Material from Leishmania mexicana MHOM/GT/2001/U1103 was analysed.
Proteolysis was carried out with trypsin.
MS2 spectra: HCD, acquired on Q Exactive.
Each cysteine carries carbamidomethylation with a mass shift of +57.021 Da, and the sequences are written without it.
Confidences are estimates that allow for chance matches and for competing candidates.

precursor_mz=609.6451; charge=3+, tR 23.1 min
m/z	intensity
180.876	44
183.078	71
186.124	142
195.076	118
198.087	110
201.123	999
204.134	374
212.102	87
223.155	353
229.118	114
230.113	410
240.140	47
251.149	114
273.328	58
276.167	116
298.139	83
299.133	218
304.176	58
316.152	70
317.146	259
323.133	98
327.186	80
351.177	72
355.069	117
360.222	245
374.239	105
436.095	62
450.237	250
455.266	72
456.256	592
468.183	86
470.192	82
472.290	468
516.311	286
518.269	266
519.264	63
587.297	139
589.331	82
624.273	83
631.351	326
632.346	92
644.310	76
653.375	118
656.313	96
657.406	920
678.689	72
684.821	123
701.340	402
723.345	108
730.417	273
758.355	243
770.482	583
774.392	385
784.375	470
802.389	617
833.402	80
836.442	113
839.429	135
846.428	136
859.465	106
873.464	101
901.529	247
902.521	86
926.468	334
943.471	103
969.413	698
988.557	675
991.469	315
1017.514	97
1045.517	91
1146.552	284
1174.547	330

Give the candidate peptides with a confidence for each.
RAVEMGGTVSGEHGVGVGK (99%)

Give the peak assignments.
- 802.389: b8
- 456.256: b4
- 784.375: b8-H2O
- 701.340: b7
- 774.392: a8
- 204.134: y2
- 926.468: y10
- 1174.547: b12
- 516.311: y6
- 1146.552: a12
- 360.222: y4
- 186.124: y2-H2O
- 587.297: b5
- 839.429: y9
- 684.821: b14^2+
- 653.375: y7
- 1017.514: a11
- 656.313: b13^2+
- 1045.517: b11
- 327.186: y7^2+
- 644.310: b6
- 351.177: b7^2+